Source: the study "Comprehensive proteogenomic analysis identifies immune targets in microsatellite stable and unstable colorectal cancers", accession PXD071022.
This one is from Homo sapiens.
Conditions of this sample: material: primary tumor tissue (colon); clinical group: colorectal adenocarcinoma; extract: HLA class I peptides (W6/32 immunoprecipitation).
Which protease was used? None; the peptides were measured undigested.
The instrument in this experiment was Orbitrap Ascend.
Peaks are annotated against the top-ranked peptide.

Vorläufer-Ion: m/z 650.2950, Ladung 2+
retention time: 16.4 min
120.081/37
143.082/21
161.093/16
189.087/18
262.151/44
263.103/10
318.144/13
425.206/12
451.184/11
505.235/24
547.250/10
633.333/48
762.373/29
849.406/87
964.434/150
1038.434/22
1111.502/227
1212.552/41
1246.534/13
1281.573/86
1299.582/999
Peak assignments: y2 at 262.151, y4 at 505.235, y5 at 633.333, y6 at 762.373, y7 at 849.406, y7++ at 425.206, y8 at 964.434, y9 at 1111.502, y10 at 1212.552, b2 at 189.087, b4 at 451.184, b9 at 1038.434, y9-H2O++ at 547.250, b3-H2O at 318.144, a2 at 161.093, p at 1299.582, internal FD at 263.103, immonium F at 120.081
Peptide candidates: {"STFDSEKNESR": "almost certain"}
Modifications: none | Molecular formula: C52H82N16O23 | Calculated mass: 1298.5739 Da | Precursor mass error: +1.2 ppm | Backbone bonds with an ion: 8 of 10 | Observed mass: 1298.575 Da